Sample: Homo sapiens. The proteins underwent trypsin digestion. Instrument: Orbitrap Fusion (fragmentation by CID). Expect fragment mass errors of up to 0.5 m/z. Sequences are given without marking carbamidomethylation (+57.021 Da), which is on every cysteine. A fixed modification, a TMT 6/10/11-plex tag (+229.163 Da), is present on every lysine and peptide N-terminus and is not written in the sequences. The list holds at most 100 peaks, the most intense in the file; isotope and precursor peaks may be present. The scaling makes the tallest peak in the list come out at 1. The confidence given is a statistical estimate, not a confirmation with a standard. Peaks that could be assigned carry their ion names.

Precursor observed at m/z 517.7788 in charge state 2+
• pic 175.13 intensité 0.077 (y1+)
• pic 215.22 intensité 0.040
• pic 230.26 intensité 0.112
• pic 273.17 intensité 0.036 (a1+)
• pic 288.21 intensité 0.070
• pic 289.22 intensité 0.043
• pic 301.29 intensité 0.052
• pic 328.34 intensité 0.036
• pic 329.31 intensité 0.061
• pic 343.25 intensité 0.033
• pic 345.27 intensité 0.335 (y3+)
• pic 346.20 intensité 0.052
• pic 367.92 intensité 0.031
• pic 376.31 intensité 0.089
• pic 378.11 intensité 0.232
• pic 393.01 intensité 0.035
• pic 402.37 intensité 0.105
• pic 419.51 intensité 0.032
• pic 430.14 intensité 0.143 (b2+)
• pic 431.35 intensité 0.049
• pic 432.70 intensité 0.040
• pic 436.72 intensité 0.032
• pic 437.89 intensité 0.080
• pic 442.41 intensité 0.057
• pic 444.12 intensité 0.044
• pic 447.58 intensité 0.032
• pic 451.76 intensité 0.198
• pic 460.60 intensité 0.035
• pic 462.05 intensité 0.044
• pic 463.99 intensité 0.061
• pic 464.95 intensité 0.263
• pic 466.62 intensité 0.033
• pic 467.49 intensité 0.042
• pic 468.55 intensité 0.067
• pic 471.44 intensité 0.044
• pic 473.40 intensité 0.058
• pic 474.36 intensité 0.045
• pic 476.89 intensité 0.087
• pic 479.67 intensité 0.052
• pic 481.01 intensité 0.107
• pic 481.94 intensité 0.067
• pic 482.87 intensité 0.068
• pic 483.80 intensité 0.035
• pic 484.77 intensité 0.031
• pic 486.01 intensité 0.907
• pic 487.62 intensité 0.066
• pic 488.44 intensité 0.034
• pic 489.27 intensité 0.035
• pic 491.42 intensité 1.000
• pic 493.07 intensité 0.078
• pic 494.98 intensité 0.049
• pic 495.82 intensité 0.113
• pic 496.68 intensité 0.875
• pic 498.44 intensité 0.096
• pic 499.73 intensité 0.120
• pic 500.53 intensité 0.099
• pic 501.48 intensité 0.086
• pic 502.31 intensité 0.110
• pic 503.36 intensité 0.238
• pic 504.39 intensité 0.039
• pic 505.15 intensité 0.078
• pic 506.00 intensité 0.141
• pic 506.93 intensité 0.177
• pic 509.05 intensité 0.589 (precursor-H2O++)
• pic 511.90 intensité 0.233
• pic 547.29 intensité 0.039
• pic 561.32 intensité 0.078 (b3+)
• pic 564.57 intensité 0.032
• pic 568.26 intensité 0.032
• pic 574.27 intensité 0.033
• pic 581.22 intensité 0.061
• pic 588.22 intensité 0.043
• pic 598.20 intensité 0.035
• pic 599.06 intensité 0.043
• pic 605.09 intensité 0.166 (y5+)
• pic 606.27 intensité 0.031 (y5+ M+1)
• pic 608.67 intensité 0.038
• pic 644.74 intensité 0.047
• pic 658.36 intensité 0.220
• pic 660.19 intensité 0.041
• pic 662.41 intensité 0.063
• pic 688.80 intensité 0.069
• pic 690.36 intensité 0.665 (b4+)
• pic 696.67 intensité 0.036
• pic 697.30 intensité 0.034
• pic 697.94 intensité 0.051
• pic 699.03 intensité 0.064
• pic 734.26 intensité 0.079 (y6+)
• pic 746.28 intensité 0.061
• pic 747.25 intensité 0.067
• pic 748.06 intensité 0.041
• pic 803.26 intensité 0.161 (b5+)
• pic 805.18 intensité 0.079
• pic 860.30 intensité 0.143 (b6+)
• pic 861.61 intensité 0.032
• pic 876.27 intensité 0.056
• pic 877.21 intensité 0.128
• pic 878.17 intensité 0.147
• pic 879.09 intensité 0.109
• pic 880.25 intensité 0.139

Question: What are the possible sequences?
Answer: AEMEIGR (prob. 99%)

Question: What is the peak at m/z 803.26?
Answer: For m/z 803.26, the assignment is b5+: the first 5 residues (AEMEI), charge 1+.

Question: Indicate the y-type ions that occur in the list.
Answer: y1, y3, y5 and y6.